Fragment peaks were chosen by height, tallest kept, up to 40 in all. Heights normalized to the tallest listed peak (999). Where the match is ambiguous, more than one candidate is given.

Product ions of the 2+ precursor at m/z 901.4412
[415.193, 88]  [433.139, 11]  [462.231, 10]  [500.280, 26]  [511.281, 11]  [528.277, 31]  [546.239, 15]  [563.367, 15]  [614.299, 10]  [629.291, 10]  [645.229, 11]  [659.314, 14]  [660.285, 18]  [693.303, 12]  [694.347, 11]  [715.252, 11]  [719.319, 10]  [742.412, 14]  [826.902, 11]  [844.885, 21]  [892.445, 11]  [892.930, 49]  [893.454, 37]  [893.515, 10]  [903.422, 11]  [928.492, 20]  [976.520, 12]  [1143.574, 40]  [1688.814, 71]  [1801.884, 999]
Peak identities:
| m/z | ion |
|---|---|
| 563.367 | y4 |
| 928.492 | y7 |
| 1143.574 | y9 |
| 694.347 | y11 2+ |
| 1688.814 | y13 |
| 415.193 | b3 |
| 528.277 | b4 |
| 659.314 | b5 |
| 629.291 | y10-NH3 2+ |
| 500.280 | a4 |
| 892.445 | precursor-H2O 2+ |
| 892.930 | precursor-NH3 2+ |
| 1801.884 | precursor |
| 546.239 | int WDLM |
Ranked matches:
- IWDLMNTSYDKFIR, 0.90
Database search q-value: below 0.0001
Neutral mass: 1800.868 Da
Order not fixed by the main ion series: W2-D3, N6-T7, S8-D10, K11-R14

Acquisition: enzyme=trypsin.